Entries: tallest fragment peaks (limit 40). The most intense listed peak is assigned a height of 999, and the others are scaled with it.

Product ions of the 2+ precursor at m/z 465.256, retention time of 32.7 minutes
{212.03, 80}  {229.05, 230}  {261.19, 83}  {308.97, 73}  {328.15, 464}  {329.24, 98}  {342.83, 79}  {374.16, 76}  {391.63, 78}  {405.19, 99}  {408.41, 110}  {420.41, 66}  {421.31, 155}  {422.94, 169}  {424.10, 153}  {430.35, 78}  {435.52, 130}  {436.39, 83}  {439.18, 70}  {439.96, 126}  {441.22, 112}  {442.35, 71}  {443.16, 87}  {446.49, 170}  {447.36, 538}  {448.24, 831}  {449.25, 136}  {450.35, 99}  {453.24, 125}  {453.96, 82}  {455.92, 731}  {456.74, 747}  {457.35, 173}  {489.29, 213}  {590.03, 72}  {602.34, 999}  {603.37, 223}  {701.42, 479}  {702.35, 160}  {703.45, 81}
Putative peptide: NNVIDINK
Reliability: confident, 99%
Mods: none | Formula: C39H68N12O14 | Theoretical neutral mass: 928.4978 Da | Intensity explained: 46% | Cleavages seen: 6 of 7 | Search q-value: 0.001
Peak annotations:
602.34: y5
455.92: prec-H2O²⁺
701.42: y6
328.15: b3
229.05: b2
603.37: y5 iso1
489.29: y4
702.35: y6 iso1
441.22: b4
408.41: y7²⁺
261.19: y2
212.03: b2-NH3
374.16: y3

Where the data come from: Sample origin: Clostridioides difficile 050-P50-2011. Sample details: material: cells (cytoplasmic proteome); genotype: wild type; treatment: low iron; dose: 0.2 µM iron; time: exponential growth phase; medium: Clostridium difficile minimal medium (CDMM). The enzyme used for digestion was trypsin. Fragmentation by CID; spectra measured on LTQ Orbitrap Elite. Expect fragment mass errors of up to 0.5 m/z.